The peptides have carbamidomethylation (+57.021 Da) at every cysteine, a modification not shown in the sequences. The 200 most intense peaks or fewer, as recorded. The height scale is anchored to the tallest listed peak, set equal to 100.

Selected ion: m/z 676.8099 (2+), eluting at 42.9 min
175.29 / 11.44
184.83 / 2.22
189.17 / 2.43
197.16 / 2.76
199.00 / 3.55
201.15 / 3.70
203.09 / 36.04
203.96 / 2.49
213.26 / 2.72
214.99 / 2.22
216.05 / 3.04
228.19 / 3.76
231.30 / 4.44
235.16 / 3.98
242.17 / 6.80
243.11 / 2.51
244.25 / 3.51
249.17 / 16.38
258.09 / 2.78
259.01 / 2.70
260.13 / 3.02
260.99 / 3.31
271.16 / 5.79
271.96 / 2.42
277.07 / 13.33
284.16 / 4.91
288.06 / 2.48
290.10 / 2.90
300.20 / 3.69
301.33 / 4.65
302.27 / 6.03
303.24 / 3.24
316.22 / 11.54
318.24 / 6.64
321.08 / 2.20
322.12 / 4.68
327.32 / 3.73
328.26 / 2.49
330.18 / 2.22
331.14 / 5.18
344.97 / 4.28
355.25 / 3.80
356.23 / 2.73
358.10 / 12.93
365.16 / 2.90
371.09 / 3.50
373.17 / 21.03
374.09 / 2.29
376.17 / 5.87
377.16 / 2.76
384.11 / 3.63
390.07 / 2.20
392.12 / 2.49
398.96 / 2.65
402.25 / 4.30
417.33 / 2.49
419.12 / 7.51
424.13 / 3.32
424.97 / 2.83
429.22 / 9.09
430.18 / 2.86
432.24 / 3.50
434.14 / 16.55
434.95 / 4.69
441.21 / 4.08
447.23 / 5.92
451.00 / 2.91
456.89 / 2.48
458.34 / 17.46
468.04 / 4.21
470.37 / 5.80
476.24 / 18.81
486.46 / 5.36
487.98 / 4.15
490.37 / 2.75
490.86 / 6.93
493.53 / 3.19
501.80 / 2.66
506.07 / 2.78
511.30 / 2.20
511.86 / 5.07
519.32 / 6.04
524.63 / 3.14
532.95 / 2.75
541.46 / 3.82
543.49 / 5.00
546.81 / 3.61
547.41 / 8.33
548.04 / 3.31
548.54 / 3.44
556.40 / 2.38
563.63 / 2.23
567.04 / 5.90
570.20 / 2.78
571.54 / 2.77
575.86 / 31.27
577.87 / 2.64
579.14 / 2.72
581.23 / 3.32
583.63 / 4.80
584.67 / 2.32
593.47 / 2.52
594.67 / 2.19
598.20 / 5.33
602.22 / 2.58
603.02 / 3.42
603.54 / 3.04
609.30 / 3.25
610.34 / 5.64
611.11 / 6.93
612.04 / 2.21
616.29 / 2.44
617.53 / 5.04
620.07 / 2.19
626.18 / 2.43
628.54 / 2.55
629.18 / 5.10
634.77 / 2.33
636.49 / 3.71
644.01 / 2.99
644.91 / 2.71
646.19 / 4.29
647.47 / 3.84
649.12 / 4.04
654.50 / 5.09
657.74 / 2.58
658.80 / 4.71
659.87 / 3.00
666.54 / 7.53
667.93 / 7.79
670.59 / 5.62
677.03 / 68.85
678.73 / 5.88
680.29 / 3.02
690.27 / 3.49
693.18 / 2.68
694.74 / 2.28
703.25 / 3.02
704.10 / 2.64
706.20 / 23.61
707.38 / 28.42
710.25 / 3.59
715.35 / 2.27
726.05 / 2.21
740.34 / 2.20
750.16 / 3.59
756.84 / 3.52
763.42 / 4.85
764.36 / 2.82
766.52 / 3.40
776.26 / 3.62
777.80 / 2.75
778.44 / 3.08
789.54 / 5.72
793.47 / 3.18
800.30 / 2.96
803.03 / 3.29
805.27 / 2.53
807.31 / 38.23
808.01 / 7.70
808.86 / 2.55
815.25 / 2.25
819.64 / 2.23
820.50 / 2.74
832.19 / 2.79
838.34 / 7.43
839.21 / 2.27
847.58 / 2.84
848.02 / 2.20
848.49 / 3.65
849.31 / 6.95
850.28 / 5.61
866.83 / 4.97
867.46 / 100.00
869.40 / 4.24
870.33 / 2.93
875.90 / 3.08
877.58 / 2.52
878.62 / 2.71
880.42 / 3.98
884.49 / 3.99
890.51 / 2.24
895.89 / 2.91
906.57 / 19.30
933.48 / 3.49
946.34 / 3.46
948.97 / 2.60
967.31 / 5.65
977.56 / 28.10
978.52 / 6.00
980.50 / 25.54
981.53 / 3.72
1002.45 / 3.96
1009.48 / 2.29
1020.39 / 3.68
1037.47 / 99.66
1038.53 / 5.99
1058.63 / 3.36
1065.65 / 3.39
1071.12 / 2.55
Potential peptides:
1. MALGICCAGTGNK 0.99
Modified residues: only the fixed ones; Chemical formula: C53H93N17O18S3; Monoisotopic mass: 1351.6047 Da; Mass error: +0.4 ppm; Backbone bonds with an ion: 8 of 12; Taxon: Mus musculus; Precursor neutral mass: 1351.605 Da
Labelled peaks:
867.46,y8
1037.47,y10
203.09,b2
575.86,y11++
707.38,y7
980.50,y9
373.17,b4
476.24,y5
458.34,a5
434.14,y8++
316.22,b3
547.41,y6
318.24,y3
1038.53,y10 iso1
355.25,b4-H2O
981.53,y9 iso1
374.09,b4 iso1

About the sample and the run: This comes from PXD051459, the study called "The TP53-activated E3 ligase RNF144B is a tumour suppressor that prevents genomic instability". In terms of species, the sample is from Mus musculus. Sample details: material: oncogene-expressing (E1A, HRas G12V) mouse embryonic fibroblasts; genotype: control shRNA (Renilla); medium: DMEM with 10% FBS. Protease: trypsin. Instrument: Orbitrap Eclipse; fragmentation: HCD. Fragment masses are of low resolution, good to about 0.5 m/z.